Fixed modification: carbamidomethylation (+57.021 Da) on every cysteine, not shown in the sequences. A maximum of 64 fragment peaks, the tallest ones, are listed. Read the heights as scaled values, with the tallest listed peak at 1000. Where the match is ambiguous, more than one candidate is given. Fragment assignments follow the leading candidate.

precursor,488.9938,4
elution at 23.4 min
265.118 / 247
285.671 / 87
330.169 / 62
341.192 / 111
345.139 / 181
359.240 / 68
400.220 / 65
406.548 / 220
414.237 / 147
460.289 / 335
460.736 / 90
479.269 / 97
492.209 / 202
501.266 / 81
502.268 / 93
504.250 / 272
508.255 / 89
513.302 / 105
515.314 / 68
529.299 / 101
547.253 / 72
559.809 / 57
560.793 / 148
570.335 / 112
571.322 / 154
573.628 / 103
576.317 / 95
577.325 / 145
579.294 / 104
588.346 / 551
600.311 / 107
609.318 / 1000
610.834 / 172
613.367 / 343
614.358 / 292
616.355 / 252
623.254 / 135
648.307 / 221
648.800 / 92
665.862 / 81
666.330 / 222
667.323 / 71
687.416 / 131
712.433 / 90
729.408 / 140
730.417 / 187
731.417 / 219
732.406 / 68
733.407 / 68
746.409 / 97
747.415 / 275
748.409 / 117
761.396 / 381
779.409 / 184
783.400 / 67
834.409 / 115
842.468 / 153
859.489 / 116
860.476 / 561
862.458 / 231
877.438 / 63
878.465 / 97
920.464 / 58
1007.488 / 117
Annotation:
341.192,y3
345.139,b3
406.548,y11³⁺
460.736,y8²⁺
492.209,b4
504.250,y9²⁺
560.793,y10²⁺
600.311,y11-H2O²⁺
609.318,y11²⁺
623.254,b5
665.862,y12²⁺
783.400,y7
920.464,y8
1007.488,y9
Best hit: SEQFMLPLSHDEVVHGK
Confidence in the match: 0.99
Alternatives: n/a
Calculated monoisotopic mass: 1951.9462 Da
Precursor mass error: -0.1 ppm
Matched intensity: 26%
Protein: 1,4-alpha-glucan branching enzyme GlgB (glgB, Q1D654)
Neutral mass: 1951.946 Da
Termini: one end was not made by the enzyme
Order not shown by the fragments: S1-Q3, D11-V14, H15-K17

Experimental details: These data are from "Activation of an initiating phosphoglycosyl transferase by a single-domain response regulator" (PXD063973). Sampled organism(s): Myxococcus xanthus DK 1622. Sample details: strain: DK1622 background; material: cells. The protease used was trypsin. The fragmentation method was HCD, and the measurements were made on Orbitrap Exploris 480.